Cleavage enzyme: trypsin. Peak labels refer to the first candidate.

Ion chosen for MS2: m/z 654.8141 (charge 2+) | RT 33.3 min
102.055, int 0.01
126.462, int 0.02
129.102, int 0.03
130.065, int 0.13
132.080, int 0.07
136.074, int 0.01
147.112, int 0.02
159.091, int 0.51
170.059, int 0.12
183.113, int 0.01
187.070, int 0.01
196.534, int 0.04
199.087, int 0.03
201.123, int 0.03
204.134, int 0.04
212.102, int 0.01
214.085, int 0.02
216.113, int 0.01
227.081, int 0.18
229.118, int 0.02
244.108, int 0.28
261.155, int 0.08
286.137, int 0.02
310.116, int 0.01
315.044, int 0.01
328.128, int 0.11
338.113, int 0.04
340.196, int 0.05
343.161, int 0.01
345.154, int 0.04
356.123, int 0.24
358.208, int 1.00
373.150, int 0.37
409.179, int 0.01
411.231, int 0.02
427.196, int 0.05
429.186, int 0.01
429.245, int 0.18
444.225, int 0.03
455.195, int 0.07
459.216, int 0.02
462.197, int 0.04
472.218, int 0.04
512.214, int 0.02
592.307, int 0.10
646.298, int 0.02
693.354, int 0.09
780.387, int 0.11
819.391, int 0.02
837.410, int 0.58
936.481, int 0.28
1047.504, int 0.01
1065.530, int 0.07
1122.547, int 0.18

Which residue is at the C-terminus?
Lysine (K).

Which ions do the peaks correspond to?
147.112 -> y1 +K; 204.134 -> y2 +G; 261.155 -> y3 +G; 358.208 -> y4 +P; 429.245 -> y5 +A; 592.307 -> y6 +Y; 693.354 -> y7 +T; 780.387 -> y8 +S; 837.410 -> y9 +G; 936.481 -> y10 +V; 1122.547 -> y12 +GE; 244.108 -> b2 +WG; 373.150 -> b3 +E; 472.218 -> b4 +V; 129.102 -> y1-H2O; 340.196 -> y4-H2O; 819.391 -> y9-H2O; 1047.504 -> y11-H2O; 216.113 -> a2; 345.154 -> a3; 444.225 -> a4; 646.298 -> parent-NH3++; 187.070 -> GE internal; 201.123 -> EV-CO internal; 212.102 -> PGG internal; 229.118 -> EV internal; 286.137 -> GEV internal; 343.161 -> GEVG internal; 102.055 -> imm(E); 136.074 -> imm(Y); 159.091 -> imm(W)

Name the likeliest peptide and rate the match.
WGEVGSTYAPGGK
Match confidence: 99%

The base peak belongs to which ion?
The ion y4 gives the peak at m/z 358.208; it corresponds to the last 4 residues (PGGK), charge 1+.